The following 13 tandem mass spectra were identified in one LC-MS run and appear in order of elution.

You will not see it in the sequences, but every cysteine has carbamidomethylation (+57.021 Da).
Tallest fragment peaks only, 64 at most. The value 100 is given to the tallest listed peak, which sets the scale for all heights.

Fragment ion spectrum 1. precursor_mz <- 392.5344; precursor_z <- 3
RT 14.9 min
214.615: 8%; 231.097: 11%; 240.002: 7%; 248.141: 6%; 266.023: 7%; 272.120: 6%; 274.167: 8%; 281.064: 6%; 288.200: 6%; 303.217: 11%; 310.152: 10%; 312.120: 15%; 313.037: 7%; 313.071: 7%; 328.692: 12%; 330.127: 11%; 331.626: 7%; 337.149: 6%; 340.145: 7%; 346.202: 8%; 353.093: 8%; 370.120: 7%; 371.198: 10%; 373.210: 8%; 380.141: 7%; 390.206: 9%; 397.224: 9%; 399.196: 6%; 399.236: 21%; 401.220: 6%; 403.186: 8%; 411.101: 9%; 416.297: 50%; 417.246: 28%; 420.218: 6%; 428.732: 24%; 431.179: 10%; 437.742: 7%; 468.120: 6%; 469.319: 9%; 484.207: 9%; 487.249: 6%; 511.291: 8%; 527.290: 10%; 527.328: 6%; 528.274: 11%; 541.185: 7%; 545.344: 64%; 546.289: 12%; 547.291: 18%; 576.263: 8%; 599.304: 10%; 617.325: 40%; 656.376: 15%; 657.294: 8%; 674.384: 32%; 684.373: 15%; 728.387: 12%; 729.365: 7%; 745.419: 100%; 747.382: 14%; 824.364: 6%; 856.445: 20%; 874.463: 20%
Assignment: TEAEAEELRK [firm]
Calculated mass: 1174.5830 Da
Share of listed intensity explained: 52%
Backbone bonds with an ion: 7 of 9
Source protein: Sec-independent protein translocase protein TatA (tatA, B8GX57)
Location: 64-73
Organism: Caulobacter vibrioides
Neutral mass: 1174.581 Da
Residues the ladder does not order: T1-E2, R9-K10
Fragment assignments: 745.419 is y_6, 545.344 is y_4, 416.297 is y_3, 674.384 is y_5, 428.732 is y_7-H2O++, 399.236 is int. ELR, 874.463 is y_7, 856.445 is y_7-H2O, 656.376 is y_5-H2O, 728.387 is y_6-NH3, 328.692 is y_5-H2O++, 528.274 is int. EELR, 303.217 is y_2, 231.097 is b_2, 431.179 is b_4, 484.207 is b_5-H2O, 373.210 is y_6++, 403.186 is a_4, 437.742 is y_7++, 527.328 is y_4-H2O

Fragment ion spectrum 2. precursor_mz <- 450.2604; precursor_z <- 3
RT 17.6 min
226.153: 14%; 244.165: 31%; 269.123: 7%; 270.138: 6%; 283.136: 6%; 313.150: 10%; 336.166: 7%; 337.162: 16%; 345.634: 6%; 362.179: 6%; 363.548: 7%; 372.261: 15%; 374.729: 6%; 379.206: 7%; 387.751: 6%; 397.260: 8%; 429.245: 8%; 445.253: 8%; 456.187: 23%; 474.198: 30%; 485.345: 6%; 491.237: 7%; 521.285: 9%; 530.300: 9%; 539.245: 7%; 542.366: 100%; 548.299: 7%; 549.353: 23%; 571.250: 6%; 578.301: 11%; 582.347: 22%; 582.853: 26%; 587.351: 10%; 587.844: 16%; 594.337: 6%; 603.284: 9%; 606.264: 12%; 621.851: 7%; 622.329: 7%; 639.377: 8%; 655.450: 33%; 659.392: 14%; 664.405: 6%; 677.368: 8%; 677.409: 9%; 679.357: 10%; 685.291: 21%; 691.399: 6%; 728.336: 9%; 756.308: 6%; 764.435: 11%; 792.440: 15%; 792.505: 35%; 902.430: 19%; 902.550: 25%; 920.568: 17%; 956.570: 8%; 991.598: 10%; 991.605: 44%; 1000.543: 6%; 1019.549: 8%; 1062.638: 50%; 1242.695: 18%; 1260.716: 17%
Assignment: ANTAAQHLGLKPK [firm]
Calculated mass: 1347.7623 Da
Share of listed intensity explained: 45%
Backbone bonds with an ion: 11 of 12
Source protein: Exopolyphosphatase (ppx1, A0A0H3C928)
Location: 483-495
Organism: Caulobacter vibrioides
Neutral mass: 1347.759 Da
Residues the ladder does not order: P12-K13
Fragment assignments: 542.366 is y_5, 1062.638 is y_10, 991.605 is y_9, 792.505 is y_7, 655.450 is y_6, 244.165 is y_2, 582.853 is y_11++ M+1, 582.347 is y_11++, 1260.716 is y_12-NH3, 920.568 is y_8, 337.162 is int. AQH, 372.261 is y_3, 639.377 is y_12++, 269.123 is b_3-H2O, 485.345 is y_4

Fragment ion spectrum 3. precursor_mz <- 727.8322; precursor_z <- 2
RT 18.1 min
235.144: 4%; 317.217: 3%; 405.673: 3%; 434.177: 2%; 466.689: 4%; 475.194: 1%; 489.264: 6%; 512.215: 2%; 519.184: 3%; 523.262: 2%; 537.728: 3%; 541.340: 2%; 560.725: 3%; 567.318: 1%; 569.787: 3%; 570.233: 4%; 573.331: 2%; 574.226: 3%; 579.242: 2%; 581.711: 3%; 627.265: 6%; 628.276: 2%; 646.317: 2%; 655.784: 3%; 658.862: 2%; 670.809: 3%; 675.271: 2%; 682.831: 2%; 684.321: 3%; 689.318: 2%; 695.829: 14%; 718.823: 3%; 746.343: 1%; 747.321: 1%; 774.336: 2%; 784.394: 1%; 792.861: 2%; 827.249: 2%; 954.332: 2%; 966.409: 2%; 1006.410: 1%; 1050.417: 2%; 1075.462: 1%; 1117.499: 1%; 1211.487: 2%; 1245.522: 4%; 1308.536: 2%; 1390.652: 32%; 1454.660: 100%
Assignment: M(ox)REEEFQGDAVK [good]
Calculated mass: 1453.6507 Da
Share of listed intensity explained: 54%
Backbone bonds with an ion: 4 of 11
Source protein: Methyl-accepting chemotaxis protein (CCNA_02364, A0A0H3CBW6)
Location: 449-460
Organism: Caulobacter vibrioides
Neutral mass: 1453.650 Da
Residues the ladder does not order: M1-Q7, A10-V11
Fragment assignments: 1454.660 is parent, 695.829 is parent-CH4SO++, 489.264 is y_5, 560.725 is b_9-H2O++, 317.217 is y_3, 718.823 is parent-H2O++, 774.336 is b_6-CH4SO, 512.215 is b_8++, 1308.536 is b_11, 966.409 is b_7, 475.194 is b_7-NH3++, 1006.410 is b_8-NH3

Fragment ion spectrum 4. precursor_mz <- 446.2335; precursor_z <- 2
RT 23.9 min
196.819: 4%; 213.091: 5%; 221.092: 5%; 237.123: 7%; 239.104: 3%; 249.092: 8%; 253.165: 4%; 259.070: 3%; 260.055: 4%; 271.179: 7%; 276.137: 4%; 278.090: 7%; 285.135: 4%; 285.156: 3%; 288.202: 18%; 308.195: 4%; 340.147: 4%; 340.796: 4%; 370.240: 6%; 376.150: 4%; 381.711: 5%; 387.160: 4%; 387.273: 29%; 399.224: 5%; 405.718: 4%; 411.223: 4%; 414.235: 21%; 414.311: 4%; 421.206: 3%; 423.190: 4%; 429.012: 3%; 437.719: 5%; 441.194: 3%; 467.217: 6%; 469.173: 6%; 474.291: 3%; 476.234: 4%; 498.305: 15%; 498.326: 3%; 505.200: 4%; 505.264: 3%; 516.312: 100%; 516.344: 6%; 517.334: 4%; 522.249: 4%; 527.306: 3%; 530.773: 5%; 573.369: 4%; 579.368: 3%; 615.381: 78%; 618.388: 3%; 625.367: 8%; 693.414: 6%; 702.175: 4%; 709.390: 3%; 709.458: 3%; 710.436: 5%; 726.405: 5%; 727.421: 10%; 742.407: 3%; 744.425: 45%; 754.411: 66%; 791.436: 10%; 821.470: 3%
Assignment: M(ox)EVEVLR [firm]
Calculated mass: 890.4532 Da
Share of listed intensity explained: 57%
Backbone bonds with an ion: 5 of 6
Source protein: 3-hydroxyacyl-[acyl-carrier-protein] dehydratase FabZ (fabZ, B8GWR2)
Location: 118-124
Organism: Caulobacter vibrioides
Neutral mass: 890.452 Da
Residues the ladder does not order: L6-R7
Fragment assignments: 516.312 is y_4, 615.381 is y_5, 744.425 is y_6, 387.273 is y_3, 414.235 is parent-CH4SO++, 288.202 is y_2, 498.305 is y_4-H2O, 249.092 is a_2, 271.179 is y_2-NH3, 370.240 is y_3-NH3, 437.719 is parent-NH3++, 726.405 is y_6-H2O, 376.150 is b_3, 308.195 is y_5++, 505.200 is b_4, 259.070 is b_2-H2O, 441.194 is b_4-CH4SO

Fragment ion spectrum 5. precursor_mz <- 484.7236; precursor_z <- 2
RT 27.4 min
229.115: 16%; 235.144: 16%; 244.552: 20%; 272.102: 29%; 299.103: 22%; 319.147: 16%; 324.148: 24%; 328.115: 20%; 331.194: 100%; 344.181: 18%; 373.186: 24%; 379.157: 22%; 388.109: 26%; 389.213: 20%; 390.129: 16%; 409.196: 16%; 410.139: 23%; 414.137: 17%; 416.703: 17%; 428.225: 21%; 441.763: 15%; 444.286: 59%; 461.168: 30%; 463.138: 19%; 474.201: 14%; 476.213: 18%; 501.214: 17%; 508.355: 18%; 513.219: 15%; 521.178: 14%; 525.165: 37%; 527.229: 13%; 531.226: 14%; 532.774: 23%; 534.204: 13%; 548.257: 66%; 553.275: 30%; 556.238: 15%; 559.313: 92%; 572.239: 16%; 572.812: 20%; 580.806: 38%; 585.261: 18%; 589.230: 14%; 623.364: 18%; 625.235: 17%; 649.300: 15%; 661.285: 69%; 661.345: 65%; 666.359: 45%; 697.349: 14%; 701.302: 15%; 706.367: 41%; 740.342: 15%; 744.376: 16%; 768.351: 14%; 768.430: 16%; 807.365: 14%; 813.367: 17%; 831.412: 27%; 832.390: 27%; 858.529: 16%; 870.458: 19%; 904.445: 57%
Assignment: M(ox)DFDISPK [firm]
Calculated mass: 967.4321 Da
Share of listed intensity explained: 28%
Backbone bonds with an ion: 4 of 7
Source protein: Acyl-CoA dehydrogenase (CCNA_00726, A0A0H3C5E8)
Location: 1-8
Organism: Caulobacter vibrioides
Neutral mass: 967.433 Da
Residues the ladder does not order: M1-D2, S6-K8
Fragment assignments: 331.194 is y_3, 559.313 is y_5, 661.285 is b_6-CH4SO, 444.286 is y_4, 706.367 is y_6, 525.165 is b_4, 461.168 is b_4-CH4SO, 410.139 is b_3, 476.213 is parent-NH3++

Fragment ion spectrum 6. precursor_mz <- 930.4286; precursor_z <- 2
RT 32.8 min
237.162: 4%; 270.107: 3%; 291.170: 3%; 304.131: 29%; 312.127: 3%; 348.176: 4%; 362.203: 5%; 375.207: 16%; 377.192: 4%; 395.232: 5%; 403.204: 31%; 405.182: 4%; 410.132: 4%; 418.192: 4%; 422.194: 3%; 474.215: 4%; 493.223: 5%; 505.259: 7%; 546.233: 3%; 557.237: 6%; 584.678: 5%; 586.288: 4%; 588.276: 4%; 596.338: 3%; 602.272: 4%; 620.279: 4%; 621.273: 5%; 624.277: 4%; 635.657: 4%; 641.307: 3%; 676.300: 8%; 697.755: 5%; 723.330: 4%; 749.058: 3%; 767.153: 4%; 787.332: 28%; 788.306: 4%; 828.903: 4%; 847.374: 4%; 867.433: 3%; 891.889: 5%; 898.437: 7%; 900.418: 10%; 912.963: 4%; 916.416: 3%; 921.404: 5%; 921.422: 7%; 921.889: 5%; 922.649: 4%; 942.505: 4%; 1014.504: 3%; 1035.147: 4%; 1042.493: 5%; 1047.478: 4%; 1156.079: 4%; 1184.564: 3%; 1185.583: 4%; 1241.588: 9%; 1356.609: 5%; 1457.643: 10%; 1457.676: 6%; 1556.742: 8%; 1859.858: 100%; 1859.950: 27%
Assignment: GM(ox)VVTDGGNLIYDM(ox)ASGK [firm]
Calculated mass: 1858.8441 Da
Share of listed intensity explained: 58%
Backbone bonds with an ion: 11 of 17
Source protein: Ribose-5-phosphate isomerase A (rpiA, B8GYT0)
Location: 167-184
Organism: Caulobacter vibrioides
Neutral mass: 1858.843 Da
Residues the ladder does not order: G1-V3, G8-N9, D13-M14, S16-K18
Fragment assignments: 1859.858 is parent, 403.204 is b_4, 304.131 is b_3, 787.332 is y_7, 375.207 is a_4, 1457.643 is y_14, 900.418 is y_8, 1241.588 is y_12, 1556.742 is y_15, 676.300 is b_7, 898.437 is parent-CH4SO++, 921.422 is parent-H2O++, 1356.609 is y_13, 362.203 is y_4, 847.374 is b_9, 723.330 is y_7-CH4SO, 624.277 is y_6, 291.170 is y_3, 1184.564 is y_11

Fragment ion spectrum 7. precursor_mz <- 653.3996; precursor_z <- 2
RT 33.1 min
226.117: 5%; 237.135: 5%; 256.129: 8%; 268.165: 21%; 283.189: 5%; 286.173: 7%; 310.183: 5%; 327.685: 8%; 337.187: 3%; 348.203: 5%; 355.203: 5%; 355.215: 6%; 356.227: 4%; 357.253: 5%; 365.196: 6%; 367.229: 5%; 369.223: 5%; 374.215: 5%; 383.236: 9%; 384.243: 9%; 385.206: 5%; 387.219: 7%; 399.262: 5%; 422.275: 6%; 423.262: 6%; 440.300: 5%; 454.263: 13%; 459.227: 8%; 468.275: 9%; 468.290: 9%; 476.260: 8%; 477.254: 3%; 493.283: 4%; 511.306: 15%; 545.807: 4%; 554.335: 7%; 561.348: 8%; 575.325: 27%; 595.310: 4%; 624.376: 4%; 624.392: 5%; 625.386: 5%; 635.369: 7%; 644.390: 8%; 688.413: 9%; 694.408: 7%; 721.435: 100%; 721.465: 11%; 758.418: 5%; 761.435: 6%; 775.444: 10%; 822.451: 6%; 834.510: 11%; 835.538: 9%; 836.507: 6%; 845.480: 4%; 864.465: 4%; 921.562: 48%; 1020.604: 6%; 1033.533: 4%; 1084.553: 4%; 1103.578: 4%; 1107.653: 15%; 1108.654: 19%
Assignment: VVSVSIPIQHVK [firm]
Calculated mass: 1304.7816 Da
Share of listed intensity explained: 57%
Backbone bonds with an ion: 8 of 11
Source protein: histidine kinase (chvG, A0A0H3C4S8)
Location: 188-199
Organism: Caulobacter vibrioides
Neutral mass: 1304.785 Da
Residues the ladder does not order: H10-K12
Fragment assignments: 721.435 is y_6, 921.562 is y_8, 575.325 is int. PIQHV, 268.165 is b_3-H2O, 1108.654 is y_10 M+1, 1107.653 is y_10, 511.306 is y_4, 454.263 is b_5-H2O, 834.510 is y_7, 383.236 is y_3, 644.390 is parent-H2O++, 476.260 is int. PIQH, 554.335 is y_10++, 286.173 is b_3, 387.219 is int. SVSI, 1020.604 is y_9, 367.229 is b_4-H2O, 237.135 is int. HV, 545.807 is y_10-NH3++, 624.376 is y_5, 493.283 is y_4-H2O

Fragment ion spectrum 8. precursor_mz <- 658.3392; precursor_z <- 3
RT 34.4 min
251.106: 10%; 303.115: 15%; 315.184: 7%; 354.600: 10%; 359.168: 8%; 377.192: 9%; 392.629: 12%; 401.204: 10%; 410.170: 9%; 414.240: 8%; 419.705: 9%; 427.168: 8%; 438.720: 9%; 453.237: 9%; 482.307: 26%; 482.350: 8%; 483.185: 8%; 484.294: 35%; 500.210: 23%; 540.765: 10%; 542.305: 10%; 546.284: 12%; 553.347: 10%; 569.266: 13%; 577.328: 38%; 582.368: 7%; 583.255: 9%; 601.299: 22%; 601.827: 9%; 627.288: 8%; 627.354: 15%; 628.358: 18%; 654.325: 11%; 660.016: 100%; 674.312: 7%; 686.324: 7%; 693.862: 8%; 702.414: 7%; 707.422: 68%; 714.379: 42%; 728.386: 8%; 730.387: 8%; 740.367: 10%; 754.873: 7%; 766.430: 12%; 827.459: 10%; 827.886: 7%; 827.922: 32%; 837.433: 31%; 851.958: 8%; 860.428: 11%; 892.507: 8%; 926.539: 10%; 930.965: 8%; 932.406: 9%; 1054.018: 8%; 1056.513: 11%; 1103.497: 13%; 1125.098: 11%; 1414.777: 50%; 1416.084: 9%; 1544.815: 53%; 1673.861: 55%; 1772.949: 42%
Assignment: AEVEEVYADALRPGQVAR [good]
Calculated mass: 1972.0014 Da
Share of listed intensity explained: 26%
Backbone bonds with an ion: 6 of 17
Source protein: RND family efflux transporter, MFP subunit (CCNA_00979, A0A0H3C6V7)
Location: 208-225
Organism: Caulobacter vibrioides
Neutral mass: 1971.996 Da
Residues the ladder does not order: A1-E2, E5-Y7, A8-D9, A10-R12, P13-R18
Fragment assignments: 1673.861 is y_15, 1544.815 is y_14, 1772.949 is y_16, 577.328 is y_11++, 484.294 is y_9++, 837.433 is y_15++, 627.354 is y_6, 766.430 is y_7-NH3
Probable co-eluting peptide: DYFGQPGAPPLR/2 at m/z 659.33, with 482.307 is y_4, 483.185 is b_4, 553.347 is y_5, 707.422 is y_7

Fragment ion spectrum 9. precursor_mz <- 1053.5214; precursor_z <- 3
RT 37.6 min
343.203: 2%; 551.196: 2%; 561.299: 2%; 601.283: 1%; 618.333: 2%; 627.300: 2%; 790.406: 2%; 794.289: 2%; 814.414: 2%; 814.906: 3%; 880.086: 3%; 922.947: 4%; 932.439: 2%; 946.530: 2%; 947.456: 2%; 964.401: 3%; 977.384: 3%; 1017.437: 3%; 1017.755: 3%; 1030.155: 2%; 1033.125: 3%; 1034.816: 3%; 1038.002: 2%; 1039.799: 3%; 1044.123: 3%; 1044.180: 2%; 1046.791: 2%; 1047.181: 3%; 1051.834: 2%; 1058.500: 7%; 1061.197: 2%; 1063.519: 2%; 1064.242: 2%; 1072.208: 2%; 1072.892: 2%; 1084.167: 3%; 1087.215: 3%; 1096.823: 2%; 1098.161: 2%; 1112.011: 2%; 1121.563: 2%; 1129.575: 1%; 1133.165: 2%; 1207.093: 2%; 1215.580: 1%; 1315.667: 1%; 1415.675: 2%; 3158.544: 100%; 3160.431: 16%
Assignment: DRNGLDTSKVDDVVLGCVSPVGEQGSDIAR [good]
Calculated mass: 3157.5310 Da
Share of listed intensity explained: 52%
Backbone bonds with an ion: 9 of 29
Source protein: 3-ketoacyl-CoA thiolase (CCNA_00075, A0A0H3C565)
Location: 41-70
Organism: Caulobacter vibrioides
Neutral mass: 3157.542 Da
Residues the ladder does not order: D1-D11, D12-V13, V14-L15, G16-C17, S19-V21, G22-E23, S26-R30
Fragment assignments: 3158.544 is parent, 922.947 is b_17++, 1207.093 is b_23++, 814.414 is b_15++, 618.333 is y_6, 561.299 is y_5, 1415.675 is b_13, 932.439 is y_9, 1215.580 is y_12, 601.283 is b_11++

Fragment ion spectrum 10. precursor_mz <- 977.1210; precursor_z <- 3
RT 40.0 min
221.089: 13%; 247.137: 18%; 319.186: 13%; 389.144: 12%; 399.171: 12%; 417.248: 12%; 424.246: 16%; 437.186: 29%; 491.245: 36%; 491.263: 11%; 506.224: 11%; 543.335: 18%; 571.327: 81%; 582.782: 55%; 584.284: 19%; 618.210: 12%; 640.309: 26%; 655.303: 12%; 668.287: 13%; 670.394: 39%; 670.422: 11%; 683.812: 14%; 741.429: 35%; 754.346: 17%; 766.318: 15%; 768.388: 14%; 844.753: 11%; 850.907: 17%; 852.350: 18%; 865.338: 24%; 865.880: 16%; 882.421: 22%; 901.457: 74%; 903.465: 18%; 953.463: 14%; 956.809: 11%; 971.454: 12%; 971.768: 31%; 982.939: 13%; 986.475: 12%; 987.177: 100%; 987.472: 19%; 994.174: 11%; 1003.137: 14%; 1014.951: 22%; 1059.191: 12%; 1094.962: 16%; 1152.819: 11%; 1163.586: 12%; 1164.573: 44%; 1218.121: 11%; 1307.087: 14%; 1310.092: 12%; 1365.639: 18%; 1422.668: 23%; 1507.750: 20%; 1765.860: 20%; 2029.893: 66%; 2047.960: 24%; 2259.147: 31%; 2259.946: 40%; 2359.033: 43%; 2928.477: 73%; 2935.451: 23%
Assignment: FVAPGVVACPM(ox)GYGLDDPNADIYGDTAK [good]
Calculated mass: 2928.3310 Da
Share of listed intensity explained: 46%
Backbone bonds with an ion: 10 of 27
Source protein: Porphyromonas-type peptidyl-arginine deiminase (CCNA_00211, A0A0H3C5E1)
Location: 210-237
Organism: Caulobacter vibrioides
Neutral mass: 2928.341 Da
Residues the ladder does not order: F1-V6, P10-Y13, L15-D17, P18-N19, D21-Y23, G24-K28
Fragment assignments: 571.327 is b_6, 901.457 is b_9, 2029.893 is b_20-H2O, 582.782 is y_11++, 1164.573 is y_11, 2359.033 is y_22, 2259.946 is y_21, 670.394 is b_7, 491.245 is y_5, 741.429 is b_8, 2047.960 is b_20, 1422.668 is b_14, 1014.951 is y_19++, 882.421 is y_8, 584.284 is int. PGVVAC, 1365.639 is b_13, 754.346 is y_14++, 1094.962 is y_20++, 953.463 is y_9, 971.454 is parent-NH3+++

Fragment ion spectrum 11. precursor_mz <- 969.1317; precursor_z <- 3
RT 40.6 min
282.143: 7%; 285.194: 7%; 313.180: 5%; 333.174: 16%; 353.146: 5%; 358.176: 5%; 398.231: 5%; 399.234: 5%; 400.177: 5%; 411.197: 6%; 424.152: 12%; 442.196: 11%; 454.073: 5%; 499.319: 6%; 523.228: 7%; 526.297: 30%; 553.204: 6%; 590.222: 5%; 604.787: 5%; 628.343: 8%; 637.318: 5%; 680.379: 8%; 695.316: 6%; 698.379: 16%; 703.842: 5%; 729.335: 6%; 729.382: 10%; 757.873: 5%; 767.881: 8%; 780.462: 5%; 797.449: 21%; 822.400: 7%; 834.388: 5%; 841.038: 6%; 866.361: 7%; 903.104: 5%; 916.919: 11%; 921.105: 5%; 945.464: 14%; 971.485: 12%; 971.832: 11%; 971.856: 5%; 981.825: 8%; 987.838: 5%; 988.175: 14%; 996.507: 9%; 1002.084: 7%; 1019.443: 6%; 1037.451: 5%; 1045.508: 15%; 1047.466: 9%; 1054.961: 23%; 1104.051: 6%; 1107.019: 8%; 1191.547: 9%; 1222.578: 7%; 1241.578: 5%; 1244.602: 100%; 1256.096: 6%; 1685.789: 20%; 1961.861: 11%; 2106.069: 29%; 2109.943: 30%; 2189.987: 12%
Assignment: GAALGGVTAVFEM(ox)PNTEPTTTDPDALADK [good]
Calculated mass: 2904.3699 Da
Share of listed intensity explained: 47%
Backbone bonds with an ion: 10 of 28
Source protein: Dihydroorotase (CCNA_00392, A0A0H3C5S1)
Location: 82-110
Organism: Caulobacter vibrioides
Neutral mass: 2904.373 Da
Residues the ladder does not order: G1-V7, T8-A9, P14-E17, P18-T20, T21-D22, P23-L26, A27-K29
Fragment assignments: 1244.602 is y_12, 526.297 is b_7, 1054.961 is y_19++, 797.449 is b_10, 1685.789 is y_16, 333.174 is y_3, 698.379 is b_9, 945.464 is y_9, 2189.987 is y_20-H2O, 424.152 is int. FEM(ox), 916.919 is y_17++, 1961.861 is y_18, 442.196 is int. PNTE, 729.382 is y_7, 680.379 is b_9-H2O, 729.335 is y_14-NH3++, 834.388 is y_16-H2O++

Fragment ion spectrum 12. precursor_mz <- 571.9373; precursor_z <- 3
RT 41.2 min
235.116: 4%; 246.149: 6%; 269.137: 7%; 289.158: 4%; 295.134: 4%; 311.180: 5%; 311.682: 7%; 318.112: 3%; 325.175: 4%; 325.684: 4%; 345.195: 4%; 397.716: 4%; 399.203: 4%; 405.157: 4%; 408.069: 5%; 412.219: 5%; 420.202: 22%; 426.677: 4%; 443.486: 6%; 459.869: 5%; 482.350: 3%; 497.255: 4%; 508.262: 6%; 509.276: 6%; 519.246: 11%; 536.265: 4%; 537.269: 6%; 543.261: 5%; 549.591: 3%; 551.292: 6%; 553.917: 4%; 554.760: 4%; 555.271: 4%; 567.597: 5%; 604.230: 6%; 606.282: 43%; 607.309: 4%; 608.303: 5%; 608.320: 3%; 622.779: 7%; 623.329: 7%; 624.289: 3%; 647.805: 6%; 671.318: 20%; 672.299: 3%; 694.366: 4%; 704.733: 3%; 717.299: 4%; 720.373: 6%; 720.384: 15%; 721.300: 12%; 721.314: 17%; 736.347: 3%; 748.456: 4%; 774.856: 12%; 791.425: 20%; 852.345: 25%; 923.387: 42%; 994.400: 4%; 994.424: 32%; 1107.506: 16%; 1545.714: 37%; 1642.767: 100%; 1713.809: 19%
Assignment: APGFPHLAAMDWMNR [firm]
Calculated mass: 1712.7916 Da
Share of listed intensity explained: 69%
Backbone bonds with an ion: 12 of 14
Source protein: NADH-quinone oxidoreductase subunit D (nuoD, Q9A6X4)
Location: 361-375
Organism: Caulobacter vibrioides
Neutral mass: 1712.790 Da
Residues the ladder does not order: G3-F4, N14-R15
Fragment assignments: 1642.767 is y_14, 606.282 is y_4, 923.387 is y_7, 1545.714 is y_13, 994.424 is y_8, 852.345 is y_6, 420.202 is y_3, 671.318 is y_11++, 791.425 is b_8, 1713.809 is parent, 721.314 is y_5, 1107.506 is y_9, 720.384 is b_7, 622.779 is y_10++, 647.805 is b_12++, 554.760 is b_11++, 607.309 is b_6, 289.158 is y_2, 536.265 is int. PGFPH, 497.255 is b_10++, 295.134 is y_4-NH3++, 399.203 is int. PGFP, 426.677 is y_6++, 736.347 is y_12-NH3++, 318.112 is int. AMD

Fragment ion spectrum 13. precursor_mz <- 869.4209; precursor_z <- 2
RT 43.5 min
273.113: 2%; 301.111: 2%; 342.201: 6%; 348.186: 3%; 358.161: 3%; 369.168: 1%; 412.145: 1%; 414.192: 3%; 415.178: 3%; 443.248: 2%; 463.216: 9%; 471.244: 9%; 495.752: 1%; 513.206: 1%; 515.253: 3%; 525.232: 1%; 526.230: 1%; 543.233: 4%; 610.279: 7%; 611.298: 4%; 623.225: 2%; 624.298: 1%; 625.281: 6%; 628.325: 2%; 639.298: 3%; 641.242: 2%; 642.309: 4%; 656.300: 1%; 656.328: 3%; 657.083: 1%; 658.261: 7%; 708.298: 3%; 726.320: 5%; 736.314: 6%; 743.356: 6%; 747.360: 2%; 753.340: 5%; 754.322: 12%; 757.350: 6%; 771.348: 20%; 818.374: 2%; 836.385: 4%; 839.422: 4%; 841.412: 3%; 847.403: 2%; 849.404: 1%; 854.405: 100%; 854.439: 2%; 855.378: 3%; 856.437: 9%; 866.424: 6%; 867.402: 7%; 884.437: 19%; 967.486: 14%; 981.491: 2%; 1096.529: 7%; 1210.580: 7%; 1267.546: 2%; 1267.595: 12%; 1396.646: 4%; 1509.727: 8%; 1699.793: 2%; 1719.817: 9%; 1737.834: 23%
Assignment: LDLEGNEIPFFDNSK [firm]
Calculated mass: 1736.8257 Da
Share of listed intensity explained: 78%
Backbone bonds with an ion: 11 of 14
Source protein: TonB-dependent receptor (CCNA_01021, A0A0H3C6A4)
Location: 917-931
Organism: Caulobacter vibrioides
Neutral mass: 1736.827 Da
Residues the ladder does not order: L1-D2, N13-K15
Fragment assignments: 854.405 is y_7, 1737.834 is parent, 771.348 is b_7, 884.437 is b_8, 967.486 is y_8, 1267.595 is y_11, 754.322 is b_7-NH3, 856.437 is a_8, 471.244 is b_4, 463.216 is y_4, 1509.727 is y_13, 1096.529 is y_9, 610.279 is y_5, 867.402 is b_8-NH3, 1210.580 is y_10, 757.350 is y_6, 625.281 is b_6-NH3, 342.201 is b_3, 866.424 is b_8-H2O, 743.356 is a_7, 753.340 is b_7-H2O, 642.309 is b_6, 836.385 is y_7-H2O, 1396.646 is y_12, 358.161 is int. DLE, 348.186 is y_3, 708.298 is int. PFFDNS, 443.248 is a_4, 981.491 is b_9, 624.298 is b_6-H2O

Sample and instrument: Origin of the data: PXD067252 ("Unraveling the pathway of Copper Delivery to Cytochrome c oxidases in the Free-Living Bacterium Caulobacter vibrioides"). The sample derives from Caulobacter vibrioides NA1000. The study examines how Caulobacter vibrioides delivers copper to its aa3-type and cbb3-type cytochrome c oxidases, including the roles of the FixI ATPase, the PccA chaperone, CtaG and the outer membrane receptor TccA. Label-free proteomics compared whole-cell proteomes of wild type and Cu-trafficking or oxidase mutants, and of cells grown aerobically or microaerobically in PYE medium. The sample: strain: NA1000; material: whole cells. Proteolysis was carried out with trypsin. The measurements were made on timsTOF Pro.